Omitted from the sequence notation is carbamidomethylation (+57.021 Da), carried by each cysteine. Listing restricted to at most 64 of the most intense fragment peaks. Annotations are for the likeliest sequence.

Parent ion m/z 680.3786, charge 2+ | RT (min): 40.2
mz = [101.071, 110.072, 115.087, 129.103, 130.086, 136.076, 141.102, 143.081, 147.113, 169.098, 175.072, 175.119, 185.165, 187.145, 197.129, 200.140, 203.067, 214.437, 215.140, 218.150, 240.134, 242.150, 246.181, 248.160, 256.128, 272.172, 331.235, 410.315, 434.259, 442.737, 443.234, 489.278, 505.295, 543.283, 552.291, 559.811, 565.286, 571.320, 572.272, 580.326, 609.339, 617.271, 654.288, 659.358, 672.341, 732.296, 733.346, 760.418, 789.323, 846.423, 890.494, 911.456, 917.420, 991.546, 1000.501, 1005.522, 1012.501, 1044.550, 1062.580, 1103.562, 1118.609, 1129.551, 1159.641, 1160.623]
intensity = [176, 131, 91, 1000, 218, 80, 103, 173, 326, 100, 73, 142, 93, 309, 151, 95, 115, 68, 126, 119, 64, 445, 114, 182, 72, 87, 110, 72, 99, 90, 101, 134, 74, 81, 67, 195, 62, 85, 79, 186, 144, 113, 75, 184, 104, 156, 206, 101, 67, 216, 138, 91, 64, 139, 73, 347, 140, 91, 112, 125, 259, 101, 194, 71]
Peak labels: [(101.07, "Q immonium"), (115.09, "a2+"), (129.10, "y1-H2O+"), (130.09, "y1-NH3+"), (143.08, "b2+"), (147.11, "y1+"), (242.15, "b3+"), (248.16, "y2+"), (434.26, "y4+"), (505.30, "y5+"), (559.81, "y10++"), (609.34, "y11++"), (890.49, "y8+"), (1005.52, "y9+"), (1118.61, "y10+")]
Peptide call: AAVLDEQKASVTK (0.99)
Chemical formula: C58H102N16O21
Monoisotopic mass: 1358.7405 Da
Cleavages seen: 8 of 12
Source protein: Rootletin-like coiled-coil domain-containing protein (DPMN_119769, A0A9D4GJU7)
Location: 1157-1169
Observed mass: 1358.743 Da
Order not shown by the fragments: E6-K8, S10-V11

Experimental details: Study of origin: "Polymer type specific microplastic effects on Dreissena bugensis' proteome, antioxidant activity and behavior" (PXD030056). Sample from Dreissena rostriformis bugensis. Digest: trypsin. Source instrument: Q Exactive HF-X.